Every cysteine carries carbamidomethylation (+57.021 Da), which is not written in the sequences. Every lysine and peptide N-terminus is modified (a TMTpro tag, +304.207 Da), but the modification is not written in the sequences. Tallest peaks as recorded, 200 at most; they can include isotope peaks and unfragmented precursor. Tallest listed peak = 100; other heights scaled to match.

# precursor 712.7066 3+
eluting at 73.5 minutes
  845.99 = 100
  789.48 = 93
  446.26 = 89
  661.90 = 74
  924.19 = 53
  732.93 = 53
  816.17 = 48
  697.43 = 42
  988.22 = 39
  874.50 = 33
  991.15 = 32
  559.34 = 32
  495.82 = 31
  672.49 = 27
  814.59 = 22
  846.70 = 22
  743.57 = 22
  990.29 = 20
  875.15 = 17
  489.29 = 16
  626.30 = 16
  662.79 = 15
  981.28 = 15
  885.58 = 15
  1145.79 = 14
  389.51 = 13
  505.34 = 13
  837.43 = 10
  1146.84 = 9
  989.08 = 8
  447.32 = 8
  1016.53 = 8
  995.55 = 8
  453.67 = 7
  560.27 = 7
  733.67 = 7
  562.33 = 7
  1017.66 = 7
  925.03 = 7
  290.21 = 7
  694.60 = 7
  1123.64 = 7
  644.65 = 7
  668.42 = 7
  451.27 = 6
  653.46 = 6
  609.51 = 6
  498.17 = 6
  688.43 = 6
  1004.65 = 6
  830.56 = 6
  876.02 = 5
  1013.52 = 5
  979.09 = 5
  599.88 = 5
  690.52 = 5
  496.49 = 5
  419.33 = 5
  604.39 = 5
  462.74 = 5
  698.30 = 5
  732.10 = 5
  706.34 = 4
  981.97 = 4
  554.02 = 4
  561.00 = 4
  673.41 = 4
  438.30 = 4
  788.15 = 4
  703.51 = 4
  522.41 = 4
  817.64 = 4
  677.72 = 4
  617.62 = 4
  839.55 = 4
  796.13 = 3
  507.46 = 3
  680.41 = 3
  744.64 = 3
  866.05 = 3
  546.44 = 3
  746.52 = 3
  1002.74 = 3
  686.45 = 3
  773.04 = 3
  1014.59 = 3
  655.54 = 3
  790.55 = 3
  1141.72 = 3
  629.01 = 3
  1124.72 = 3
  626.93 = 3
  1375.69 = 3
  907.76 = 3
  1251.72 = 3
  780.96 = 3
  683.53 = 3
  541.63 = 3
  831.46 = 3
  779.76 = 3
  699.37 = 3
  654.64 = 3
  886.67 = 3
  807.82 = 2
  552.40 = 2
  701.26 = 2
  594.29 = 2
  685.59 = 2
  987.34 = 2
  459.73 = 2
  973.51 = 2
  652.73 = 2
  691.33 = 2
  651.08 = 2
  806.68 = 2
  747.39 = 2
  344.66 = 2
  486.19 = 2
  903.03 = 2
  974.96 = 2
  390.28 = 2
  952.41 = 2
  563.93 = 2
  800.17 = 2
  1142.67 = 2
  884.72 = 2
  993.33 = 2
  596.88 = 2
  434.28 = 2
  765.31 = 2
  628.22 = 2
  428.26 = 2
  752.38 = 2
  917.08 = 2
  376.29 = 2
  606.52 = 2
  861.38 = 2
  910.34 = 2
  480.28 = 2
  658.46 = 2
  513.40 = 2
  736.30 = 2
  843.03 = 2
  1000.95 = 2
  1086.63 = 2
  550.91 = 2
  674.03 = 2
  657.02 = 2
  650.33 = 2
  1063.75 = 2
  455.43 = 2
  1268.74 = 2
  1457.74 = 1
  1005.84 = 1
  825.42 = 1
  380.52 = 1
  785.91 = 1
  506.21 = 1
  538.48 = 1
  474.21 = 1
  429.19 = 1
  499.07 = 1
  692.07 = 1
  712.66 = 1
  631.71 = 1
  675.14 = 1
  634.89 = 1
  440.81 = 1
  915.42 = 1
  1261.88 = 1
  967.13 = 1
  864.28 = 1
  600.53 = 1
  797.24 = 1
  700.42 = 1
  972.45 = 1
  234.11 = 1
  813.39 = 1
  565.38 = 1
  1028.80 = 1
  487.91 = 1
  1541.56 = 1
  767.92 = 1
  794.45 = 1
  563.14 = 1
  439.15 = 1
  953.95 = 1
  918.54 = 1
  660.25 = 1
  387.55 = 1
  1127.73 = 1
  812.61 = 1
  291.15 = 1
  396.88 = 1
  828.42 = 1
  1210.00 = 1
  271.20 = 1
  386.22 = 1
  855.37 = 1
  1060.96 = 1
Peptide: EQSGMSAQQAAALLGVDR, probability 99%
Mods: only the fixed ones
Theoretical neutral mass: 2135.0966 Da
Bond coverage: 13 of 17
Protein match: Transcriptional regulator (DEJ46_06980, A0A5P2AKY3)
Residues: 23-40
Protein's organism: Streptomyces venezuelae
Precursor neutral mass: 2135.098 Da
Ion assignments:
  845.99 b14(2+)
  789.48 b13(2+)
  446.26 y4
  661.90 b10(2+)
  924.19 b16(2+)
  732.93 b12(2+)
  697.43 b11(2+)
  874.50 b15(2+)
  559.34 y5
  672.49 y6
  814.59 y8
  743.57 y7
  626.30 b9(2+)
  981.28 b17(2+)
  885.58 y9
  837.43 b5
  447.32 y4 M+1
  995.55 b7
  560.27 y5 M+1
  290.21 y2
  706.34 b4
  673.41 y6 M+1
  507.46 y10(2+)
  1141.72 y11
  1375.69 b11-H2O
  1251.72 b9
  886.67 y9 M+1
  1142.67 y11 M+1

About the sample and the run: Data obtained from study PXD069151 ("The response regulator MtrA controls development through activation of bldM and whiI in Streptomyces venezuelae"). Sample: Streptomyces venezuelae. The study asks how the response regulator MtrA controls development in Streptomyces venezuelae, whose deletion mutant is bald on R2YE but sporulates on MYM agar. Wild-type and mtrA deletion strains were grown on MYM or R2YE (without glucose) agar and compared by TMT-multiplexed proteomics. Sample conditions: strain: NRRL B-65442; material: mycelium from agar colonies; time: 5 days; mixed channels: wild type and mtrA deletion, each on MYM agar and R2YE agar; genome: NZ_CP018074.1. The digesting enzyme was trypsin. Data were collected with CID fragmentation on Orbitrap Eclipse. Low-resolution MS/MS; allow 0.5 m/z on fragment masses.